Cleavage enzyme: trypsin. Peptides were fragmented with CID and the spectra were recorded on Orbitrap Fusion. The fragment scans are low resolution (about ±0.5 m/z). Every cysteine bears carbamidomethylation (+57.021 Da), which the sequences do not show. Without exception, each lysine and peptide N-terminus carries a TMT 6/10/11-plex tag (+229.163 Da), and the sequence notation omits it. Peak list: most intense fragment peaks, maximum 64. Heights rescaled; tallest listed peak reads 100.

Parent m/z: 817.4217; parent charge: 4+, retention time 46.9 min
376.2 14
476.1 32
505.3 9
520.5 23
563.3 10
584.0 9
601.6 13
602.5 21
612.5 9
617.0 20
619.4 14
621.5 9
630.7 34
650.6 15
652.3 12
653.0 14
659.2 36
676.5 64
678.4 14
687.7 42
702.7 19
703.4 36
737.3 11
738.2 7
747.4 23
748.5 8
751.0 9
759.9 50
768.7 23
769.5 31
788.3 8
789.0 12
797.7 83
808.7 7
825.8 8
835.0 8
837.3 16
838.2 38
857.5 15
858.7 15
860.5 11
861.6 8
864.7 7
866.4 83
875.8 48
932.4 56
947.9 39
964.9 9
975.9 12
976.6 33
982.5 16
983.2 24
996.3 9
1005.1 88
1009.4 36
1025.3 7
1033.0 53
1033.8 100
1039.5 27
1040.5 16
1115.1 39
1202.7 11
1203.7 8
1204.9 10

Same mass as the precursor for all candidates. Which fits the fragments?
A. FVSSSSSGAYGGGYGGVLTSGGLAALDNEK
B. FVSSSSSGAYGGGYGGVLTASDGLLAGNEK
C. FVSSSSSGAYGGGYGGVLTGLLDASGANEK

Candidate B.

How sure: 0.99
Interpreted peaks: {"797.7": "b15^2+", "866.4": "y16^2+ or b17-H2O^2+", "676.5": "y4", "932.4": "b18^2+", "1033.0": "y20^2+", "875.8": "b17^2+", "947.9": "y17^2+", "476.1": "b2", "1039.5": "b9", "747.4": "y5", "617.0": "y10^2+", "1040.5": "b9 13C", "982.5": "b19^2+", "619.4": "y3", "376.2": "y1", "975.9": "y18^2+", "860.5": "y6", "737.3": "b5", "1202.7": "b10", "563.3": "b3", "505.3": "y2", "1203.7": "b10 13C", "825.8": "b16^2+", "748.5": "y5 13C", "788.3": "b15-H2O^2+"}